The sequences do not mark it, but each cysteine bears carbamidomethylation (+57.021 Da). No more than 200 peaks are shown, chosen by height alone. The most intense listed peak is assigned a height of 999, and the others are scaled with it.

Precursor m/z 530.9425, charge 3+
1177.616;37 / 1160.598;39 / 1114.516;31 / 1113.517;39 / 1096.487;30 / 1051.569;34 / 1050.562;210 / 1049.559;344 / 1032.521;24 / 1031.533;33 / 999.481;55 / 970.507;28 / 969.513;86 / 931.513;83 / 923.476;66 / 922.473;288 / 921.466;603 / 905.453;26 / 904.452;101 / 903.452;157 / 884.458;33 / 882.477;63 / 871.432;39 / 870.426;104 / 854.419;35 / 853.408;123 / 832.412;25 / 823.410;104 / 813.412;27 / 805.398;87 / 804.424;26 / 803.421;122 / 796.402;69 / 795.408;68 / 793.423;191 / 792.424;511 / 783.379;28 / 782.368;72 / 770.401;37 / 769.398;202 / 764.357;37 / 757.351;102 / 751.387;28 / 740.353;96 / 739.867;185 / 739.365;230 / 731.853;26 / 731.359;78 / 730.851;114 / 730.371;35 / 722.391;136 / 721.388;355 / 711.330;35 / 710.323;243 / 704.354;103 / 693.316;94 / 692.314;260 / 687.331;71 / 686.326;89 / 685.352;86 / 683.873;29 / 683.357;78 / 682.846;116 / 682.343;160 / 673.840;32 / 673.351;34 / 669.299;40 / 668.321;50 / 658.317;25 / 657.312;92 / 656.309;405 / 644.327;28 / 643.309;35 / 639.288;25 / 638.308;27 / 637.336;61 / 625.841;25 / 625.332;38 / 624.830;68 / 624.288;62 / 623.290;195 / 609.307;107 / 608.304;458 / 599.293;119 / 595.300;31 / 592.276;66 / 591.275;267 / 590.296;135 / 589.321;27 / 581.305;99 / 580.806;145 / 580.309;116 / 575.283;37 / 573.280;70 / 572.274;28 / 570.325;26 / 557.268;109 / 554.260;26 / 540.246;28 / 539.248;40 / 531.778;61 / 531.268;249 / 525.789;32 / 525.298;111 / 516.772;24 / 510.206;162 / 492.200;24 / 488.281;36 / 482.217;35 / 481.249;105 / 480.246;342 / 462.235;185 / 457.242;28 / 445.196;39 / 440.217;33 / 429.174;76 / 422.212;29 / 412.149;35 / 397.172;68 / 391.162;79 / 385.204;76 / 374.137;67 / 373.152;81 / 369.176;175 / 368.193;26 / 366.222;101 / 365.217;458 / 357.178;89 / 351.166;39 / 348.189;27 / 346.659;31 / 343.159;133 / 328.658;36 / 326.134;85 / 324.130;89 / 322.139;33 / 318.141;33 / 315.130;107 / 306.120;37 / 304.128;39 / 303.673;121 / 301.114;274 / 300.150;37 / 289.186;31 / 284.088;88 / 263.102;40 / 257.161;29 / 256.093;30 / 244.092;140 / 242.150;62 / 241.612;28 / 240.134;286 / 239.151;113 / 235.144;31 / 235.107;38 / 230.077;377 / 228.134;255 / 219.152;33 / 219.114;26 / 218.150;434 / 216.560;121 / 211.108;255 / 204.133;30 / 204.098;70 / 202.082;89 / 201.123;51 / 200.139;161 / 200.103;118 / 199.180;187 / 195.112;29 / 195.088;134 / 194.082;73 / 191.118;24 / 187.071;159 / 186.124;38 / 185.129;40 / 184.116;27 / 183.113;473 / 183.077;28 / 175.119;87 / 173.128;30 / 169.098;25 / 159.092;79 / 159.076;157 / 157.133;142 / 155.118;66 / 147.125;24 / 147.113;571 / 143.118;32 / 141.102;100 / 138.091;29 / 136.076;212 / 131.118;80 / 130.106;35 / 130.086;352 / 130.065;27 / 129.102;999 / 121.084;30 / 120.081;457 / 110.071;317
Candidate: LNDAQKEALQDFAK
Confidence: 0.99
Modifications: none
Elemental formula: C69H111N19O24
Theoretical neutral mass: 1589.8049 Da
Precursor mass error: +0.5 ppm
Share of listed intensity explained: 62%
Bonds covered: 13 of 13
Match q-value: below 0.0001
From protein: Chaperone protein DnaJ (dnaJ, Q8DWH2)
Peak annotations:
imm F	120.081
imm F M+1	121.084
y1-H2O	129.102
y1-NH3	130.086
y1-H2O M+1	130.106
y1	147.113
AL-CO internal	157.133
DA-CO internal	159.076
y3(2+)	183.113
AL internal	185.129
DA internal	187.071
FA-CO internal	191.118
AQ internal	200.103
a2	200.139
y2-NH3	201.123
ND-CO internal	202.082
b2-NH3	211.108
y2	218.150
FA internal	219.114
y2 M+1	219.152
b2	228.134
ND internal	230.077
DF-CO internal	235.107
LQ internal	242.150
QD internal	244.092
QK internal	257.161
DF internal	263.102
NDA internal	301.114
DAQ internal	315.130
b3-NH3	326.134
b3	343.159
y3-NH3	348.189
LQD internal	357.178
y3	365.217
y3 M+1	366.222
QDF internal	391.162
b4-NH3	397.172
NDAQ internal	429.174
AQKE internal	457.242
y4-H2O	462.235
y4	480.246
y4 M+1	481.249
y9-NH3(2+)	516.772
y10-H2O(2+)	580.309
y10-NH3(2+)	580.806
y10-NH3(2+) M+1	581.305
y10(2+)	589.321
y5-H2O	590.296
y5-NH3	591.275
y5-NH3 M+1	592.276
y5	608.304
y5 M+1	609.307
y11(2+)	624.830
y11(2+) M+1	625.332
y12-NH3(2+)	673.840
y12(2+)	682.343
y12(2+) M+1	682.846
y6-NH3	704.354
y6	721.388
y6 M+1	722.391
y13-NH3(2+)	730.851
y13-NH3(2+) M+1	731.359
y13(2+)	739.365
y13(2+) M+1	739.867
b7-NH3	782.368
y7	792.424
y7 M+1	793.423
b8-NH3	853.408
b8	870.426
b8 M+1	871.432
y8-H2O	903.452
y8-H2O M+1	904.452
y8-H2O M+2	905.453
y8	921.466
y8 M+1	922.473
y8 M+2	923.476
y9	1049.559
y9 M+1	1050.562
y9 M+2	1051.569
y10-NH3	1160.598
y10	1177.616

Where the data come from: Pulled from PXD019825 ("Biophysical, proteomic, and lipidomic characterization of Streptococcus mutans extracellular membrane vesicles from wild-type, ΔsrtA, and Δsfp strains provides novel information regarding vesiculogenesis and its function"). Derived from Streptococcus mutans serotype C. Recorded for this sample: material: cytoplasmic membrane; medium: Terleckyj defined medium; genotype: wild type. The digesting enzyme was trypsin. MS instrument: Q Exactive HF.